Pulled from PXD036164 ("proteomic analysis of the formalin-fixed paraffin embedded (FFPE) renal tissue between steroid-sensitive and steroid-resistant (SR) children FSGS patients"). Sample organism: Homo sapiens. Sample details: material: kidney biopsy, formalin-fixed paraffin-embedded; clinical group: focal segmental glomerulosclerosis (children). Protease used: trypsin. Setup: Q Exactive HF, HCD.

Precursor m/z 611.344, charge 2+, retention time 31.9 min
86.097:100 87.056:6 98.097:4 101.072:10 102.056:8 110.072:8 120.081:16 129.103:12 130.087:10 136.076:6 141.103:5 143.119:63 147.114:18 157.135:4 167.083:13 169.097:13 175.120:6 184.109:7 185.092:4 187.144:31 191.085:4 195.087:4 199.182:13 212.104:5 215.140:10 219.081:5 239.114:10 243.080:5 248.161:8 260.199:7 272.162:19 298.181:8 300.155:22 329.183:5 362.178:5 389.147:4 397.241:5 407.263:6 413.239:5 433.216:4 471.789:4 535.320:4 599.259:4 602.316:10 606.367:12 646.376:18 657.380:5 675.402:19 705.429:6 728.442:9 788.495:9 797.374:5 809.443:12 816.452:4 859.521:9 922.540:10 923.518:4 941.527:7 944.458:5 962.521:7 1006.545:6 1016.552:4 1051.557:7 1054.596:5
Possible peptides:
- (cam)-IEIYPTSLTK, probability 0.85
Modified residues: carbamidomethylation on the N-terminus; Chemical formula: C56H92N12O18; Monoisotopic mass: 1220.6653 Da; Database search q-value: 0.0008; Protein match: UDP-glucuronosyltransferase 2B7 (UGT2B7, P16662)
Fragment annotation:
86.097 100 Imm-L/I
87.056 6 ?
98.097 4 ?
101.072 10 ?
102.056 8 Imm-E
110.072 8 ?
120.081 16 ?
129.103 12 y1-18
130.087 10 y1-17
136.076 6 Imm-Y
141.103 5 ?
143.119 63 a1
147.114 18 y1
157.135 4 ?
167.083 13 ?
169.097 13 ?
175.120 6 ?
184.109 7 ?
185.092 4 ?
187.144 31 int(LT-28)
191.085 4 ?
195.087 4 ?
199.182 13 ?
212.104 5 ?
215.140 10 int(LT)
219.081 5 ?
239.114 10 ?
243.080 5 ?
248.161 8 y2
260.199 7 ?
272.162 19 a2
298.181 8 ?
300.155 22 b2
329.183 5 ?
362.178 5 ?
389.147 4 ?
397.241 5 ?
407.263 6 ?
413.239 5 b3
433.216 4 ?
471.789 4 ?
535.320 4 ?
599.259 4 ?
602.316 10 ?
606.367 12 ?
646.376 18 y6
657.380 5 ?
675.402 19 ?
705.429 6 ?
728.442 9 ?
788.495 9 ?
797.374 5 ?
809.443 12 y7
816.452 4 ?
859.521 9 ?
922.540 10 y8
923.518 4 ?
941.527 7 ?
944.458 5 ?
962.521 7 ?
1006.545 6 ?
1016.552 4 ?
1051.557 7 y9
1054.596 5 ?